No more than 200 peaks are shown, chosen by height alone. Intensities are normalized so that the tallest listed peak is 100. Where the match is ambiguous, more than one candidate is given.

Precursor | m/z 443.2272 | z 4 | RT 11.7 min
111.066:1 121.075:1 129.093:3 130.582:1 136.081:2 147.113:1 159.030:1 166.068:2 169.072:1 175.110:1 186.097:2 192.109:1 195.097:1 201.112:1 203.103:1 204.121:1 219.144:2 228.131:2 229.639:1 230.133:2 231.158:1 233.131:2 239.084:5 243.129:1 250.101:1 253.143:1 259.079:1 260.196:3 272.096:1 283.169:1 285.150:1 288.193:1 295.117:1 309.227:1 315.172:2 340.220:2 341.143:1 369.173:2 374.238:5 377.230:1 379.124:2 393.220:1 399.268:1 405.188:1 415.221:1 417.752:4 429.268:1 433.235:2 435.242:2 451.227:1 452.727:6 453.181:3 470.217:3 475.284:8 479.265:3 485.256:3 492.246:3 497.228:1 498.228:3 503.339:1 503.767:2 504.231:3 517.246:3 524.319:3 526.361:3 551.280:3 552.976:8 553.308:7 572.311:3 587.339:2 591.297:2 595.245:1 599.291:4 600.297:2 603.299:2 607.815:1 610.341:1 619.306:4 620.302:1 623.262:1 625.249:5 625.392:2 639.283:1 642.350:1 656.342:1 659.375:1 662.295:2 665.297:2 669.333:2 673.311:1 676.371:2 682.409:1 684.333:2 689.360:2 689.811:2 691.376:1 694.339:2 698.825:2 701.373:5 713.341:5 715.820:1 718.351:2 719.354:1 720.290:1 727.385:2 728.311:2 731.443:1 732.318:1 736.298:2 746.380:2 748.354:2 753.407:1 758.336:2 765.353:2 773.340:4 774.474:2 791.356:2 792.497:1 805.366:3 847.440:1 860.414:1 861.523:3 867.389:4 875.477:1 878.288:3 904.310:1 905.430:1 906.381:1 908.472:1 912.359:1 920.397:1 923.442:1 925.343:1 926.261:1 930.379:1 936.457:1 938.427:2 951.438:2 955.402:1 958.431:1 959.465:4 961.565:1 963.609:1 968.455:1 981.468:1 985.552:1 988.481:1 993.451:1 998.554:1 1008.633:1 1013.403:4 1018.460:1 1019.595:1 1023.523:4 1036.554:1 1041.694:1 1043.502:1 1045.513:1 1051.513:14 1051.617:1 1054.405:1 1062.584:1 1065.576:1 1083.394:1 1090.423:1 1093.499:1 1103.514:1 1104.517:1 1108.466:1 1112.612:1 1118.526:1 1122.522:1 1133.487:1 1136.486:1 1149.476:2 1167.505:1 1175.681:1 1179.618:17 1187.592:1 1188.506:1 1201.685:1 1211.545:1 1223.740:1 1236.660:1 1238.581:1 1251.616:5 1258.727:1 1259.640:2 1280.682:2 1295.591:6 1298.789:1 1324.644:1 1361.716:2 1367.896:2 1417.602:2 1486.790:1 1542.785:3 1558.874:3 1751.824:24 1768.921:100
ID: KEEKEM(ox)IFEDTNLK, probability 90%
Molecular formula: C76H124N18O28S | Error: +13.7 ppm | Explained intensity: 14% | Bond coverage: 7 of 13 | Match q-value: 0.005 | Taxon: Homo sapiens | Observed mass: 1768.880 Da | Order not fixed by the main ion series: K1-M6, E9-D10
Interpreted peaks:
147.113: y1
260.196: y2
369.173: b3-18
374.238: y3
452.727: b7(2+)
475.284: y4
504.231: b12(3+)
517.246: b8-18(2+)
572.311: y5-18
639.283: b10-18(2+)
689.811: b11-18(2+)
698.825: b11(2+)
748.354: y12-17(2+)
773.340: b6-18
791.356: b6
1023.523: a8
1051.513: b8
1238.581: y10-17
1295.591: b10

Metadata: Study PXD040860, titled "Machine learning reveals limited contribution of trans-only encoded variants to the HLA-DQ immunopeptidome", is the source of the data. The sample under study is from Homo sapiens. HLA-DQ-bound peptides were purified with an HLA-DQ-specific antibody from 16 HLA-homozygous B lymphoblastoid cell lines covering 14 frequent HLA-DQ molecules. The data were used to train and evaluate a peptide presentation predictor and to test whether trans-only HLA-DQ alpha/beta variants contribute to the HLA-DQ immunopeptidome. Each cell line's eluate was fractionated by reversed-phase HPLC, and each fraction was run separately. Sample details: run type: fraction series; material: HLA-homozygous B lymphoblastoid cells; medium: RPMI with 15% fetal bovine serum and sodium pyruvate; extract: HLA-DQ-bound peptides (SPVL3 antibody affinity eluate); fraction: RP-HPLC fraction 19. Digestion: none; peptides measured without protease treatment. Mass spectrometer: TripleTOF 5600.